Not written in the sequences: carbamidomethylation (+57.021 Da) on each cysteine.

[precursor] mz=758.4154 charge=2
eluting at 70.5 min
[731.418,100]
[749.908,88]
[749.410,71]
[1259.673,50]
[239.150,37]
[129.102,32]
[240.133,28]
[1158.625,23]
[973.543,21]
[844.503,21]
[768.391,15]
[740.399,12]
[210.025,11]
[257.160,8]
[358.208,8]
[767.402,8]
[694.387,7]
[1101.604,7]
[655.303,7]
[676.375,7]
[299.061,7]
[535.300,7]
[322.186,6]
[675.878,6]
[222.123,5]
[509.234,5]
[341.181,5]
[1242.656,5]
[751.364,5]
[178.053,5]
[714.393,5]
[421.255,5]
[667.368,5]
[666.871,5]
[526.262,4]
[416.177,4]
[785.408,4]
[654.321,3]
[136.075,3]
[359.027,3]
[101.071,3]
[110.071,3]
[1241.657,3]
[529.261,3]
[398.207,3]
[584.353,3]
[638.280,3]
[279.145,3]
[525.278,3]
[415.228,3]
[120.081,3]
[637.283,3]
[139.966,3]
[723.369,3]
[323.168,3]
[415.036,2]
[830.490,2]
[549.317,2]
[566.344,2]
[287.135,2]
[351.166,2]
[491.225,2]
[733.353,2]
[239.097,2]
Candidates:
* QKTGQEIPVNVRF - 99%
PTMs: none; Precursor mass error: -2.8 ppm; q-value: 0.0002; From protein: Cytosolic non-specific dipeptidase (CNDP2, Q96KP4); Residues: 148-160; Species: Homo sapiens
Labelled peaks:
731.418	y6
749.908	prec-NH3^2
749.410	prec-H2O^2
1259.673	y11
239.150	b2-H2O
240.133	b2-NH3
1158.625	y10
973.543	y8
844.503	y7
768.391	b7-NH3
257.160	b2
358.208	b3
767.402	b7-H2O
694.387	y12^2
1101.604	y9
655.303	b6-NH3
676.375	b12^2 iso1
535.300	y4
322.186	y2
675.878	b12^2
341.181	b3-NH3
1242.656	y11-NH3
714.393	y6-NH3
421.255	y3
667.368	b12-NH3^2
666.871	b12-H2O^2
526.262	b5-NH3
416.177	internal TGQE
785.408	b7
654.321	b6-H2O
101.071	a1
1241.657	y11-H2O
398.207	b4-NH3
525.278	b5-H2O
415.228	b4
120.081	imm(F)
566.344	internal PVNVR
287.135	internal TGQ

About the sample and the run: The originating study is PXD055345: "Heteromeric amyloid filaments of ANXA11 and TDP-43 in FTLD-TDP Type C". Biological source: Homo sapiens. The protease here was chymotrypsin. Fragment spectra were generated by HCD and measured on Q Exactive Plus.